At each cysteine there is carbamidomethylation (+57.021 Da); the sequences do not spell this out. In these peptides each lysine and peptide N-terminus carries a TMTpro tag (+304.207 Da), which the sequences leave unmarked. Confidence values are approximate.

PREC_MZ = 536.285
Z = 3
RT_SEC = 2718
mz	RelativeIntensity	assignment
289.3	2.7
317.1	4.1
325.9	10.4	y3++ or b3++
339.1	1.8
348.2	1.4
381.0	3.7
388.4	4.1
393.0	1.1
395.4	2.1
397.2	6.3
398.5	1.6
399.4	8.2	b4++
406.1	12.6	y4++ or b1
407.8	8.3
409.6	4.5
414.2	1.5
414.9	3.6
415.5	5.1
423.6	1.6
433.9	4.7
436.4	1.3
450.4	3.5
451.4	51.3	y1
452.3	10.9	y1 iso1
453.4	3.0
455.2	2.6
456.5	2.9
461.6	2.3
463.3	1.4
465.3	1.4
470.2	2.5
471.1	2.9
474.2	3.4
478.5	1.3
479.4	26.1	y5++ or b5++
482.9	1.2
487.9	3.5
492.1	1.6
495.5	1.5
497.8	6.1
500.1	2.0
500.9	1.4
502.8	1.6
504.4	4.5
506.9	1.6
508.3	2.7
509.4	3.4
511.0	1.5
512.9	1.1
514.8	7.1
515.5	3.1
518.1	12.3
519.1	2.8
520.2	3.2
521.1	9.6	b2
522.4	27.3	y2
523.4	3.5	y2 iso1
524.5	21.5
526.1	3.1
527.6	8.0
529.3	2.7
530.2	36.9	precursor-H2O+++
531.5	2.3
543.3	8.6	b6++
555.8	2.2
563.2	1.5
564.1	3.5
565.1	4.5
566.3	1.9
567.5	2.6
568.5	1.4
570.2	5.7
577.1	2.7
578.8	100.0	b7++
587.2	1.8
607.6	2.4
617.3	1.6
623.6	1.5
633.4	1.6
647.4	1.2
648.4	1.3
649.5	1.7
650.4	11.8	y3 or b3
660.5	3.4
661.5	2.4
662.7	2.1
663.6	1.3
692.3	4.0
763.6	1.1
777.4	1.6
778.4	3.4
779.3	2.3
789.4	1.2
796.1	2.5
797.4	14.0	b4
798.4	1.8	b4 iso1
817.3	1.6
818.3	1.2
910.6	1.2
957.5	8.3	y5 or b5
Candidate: TDEFCQAK [confident]
Chemical formula: C57[13C]14H113N13[15N]4O22S | Bonds covered: 4 of 7 | Neutral mass: 1605.833 Da

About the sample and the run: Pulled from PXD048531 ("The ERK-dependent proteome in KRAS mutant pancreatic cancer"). This one is from Homo sapiens. Sample conditions: material: cultured cells; health: pancreatic ductal adenocarcinoma (KRAS mutant); extract: total peptides (global proteome); multiplexed conditions: SCH772984 1 uM vs vehicle (DMSO), 1 h and 24 h; fraction: 16. Cleavage enzyme: trypsin. Acquired on Orbitrap Fusion Lumos with CID. Expect fragment mass errors of up to 0.5 m/z.